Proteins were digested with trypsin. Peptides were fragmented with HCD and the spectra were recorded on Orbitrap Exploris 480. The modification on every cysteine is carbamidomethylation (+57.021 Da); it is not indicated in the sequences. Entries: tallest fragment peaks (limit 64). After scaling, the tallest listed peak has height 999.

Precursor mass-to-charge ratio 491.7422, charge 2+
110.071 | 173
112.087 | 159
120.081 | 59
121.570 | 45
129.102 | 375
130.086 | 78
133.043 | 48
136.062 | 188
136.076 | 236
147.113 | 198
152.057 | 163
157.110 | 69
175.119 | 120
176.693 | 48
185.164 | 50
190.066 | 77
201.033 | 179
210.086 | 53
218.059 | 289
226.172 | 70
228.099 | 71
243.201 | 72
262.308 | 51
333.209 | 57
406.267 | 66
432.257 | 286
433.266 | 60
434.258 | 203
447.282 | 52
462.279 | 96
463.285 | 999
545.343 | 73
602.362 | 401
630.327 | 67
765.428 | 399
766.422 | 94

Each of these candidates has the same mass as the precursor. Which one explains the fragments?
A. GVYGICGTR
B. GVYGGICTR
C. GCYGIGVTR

GCYGIGVTR, option C. Matching b and y ions: 1 for A, 1 for B and 6 for C.

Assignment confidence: 0.99
Peak assignments: 112.087 -> imm. R-17, 133.043 -> imm. C(cam), 136.076 -> imm. Y, 157.110 -> y1-18, 175.119 -> y1, 190.066 -> a2, 218.059 -> b2, 432.257 -> y4, 545.343 -> y5, 602.362 -> y6, 765.428 -> y7